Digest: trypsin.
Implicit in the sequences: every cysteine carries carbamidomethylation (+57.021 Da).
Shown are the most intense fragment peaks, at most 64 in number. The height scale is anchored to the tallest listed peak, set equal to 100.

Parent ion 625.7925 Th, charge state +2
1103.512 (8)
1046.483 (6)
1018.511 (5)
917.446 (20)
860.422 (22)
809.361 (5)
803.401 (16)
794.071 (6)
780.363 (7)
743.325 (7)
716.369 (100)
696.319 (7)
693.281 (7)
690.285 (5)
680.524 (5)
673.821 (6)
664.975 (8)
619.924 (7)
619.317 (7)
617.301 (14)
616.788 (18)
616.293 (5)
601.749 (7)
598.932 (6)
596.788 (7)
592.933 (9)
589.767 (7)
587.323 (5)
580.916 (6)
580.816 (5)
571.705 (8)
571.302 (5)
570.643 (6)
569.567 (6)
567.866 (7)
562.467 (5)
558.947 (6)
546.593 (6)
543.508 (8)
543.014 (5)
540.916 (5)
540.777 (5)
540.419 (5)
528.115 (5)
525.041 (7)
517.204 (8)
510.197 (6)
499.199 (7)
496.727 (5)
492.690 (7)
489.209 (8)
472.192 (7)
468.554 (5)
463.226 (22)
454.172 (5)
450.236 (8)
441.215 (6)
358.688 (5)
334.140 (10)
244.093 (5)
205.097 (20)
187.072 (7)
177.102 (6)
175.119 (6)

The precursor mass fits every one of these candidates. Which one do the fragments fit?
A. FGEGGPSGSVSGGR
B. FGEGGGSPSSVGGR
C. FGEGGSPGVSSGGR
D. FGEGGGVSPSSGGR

Candidate C. Count the b and y ions that match: 9 for A, 8 for B, 12 for C and 9 for D.

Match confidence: 0.99
Peak identities: 716.369 y_8, 860.422 y_10, 463.226 y_5, 917.446 y_11, 205.097 b_2, 616.788 parent-H2O²⁺, 803.401 y_9, 334.140 b_3, 1103.512 y_13, 517.204 b_6-H2O, 619.317 y_7, 187.072 internal GE, 177.102 a_2, 175.119 y_1, 1046.483 y_12, 358.688 y_8²⁺, 244.093 internal GEG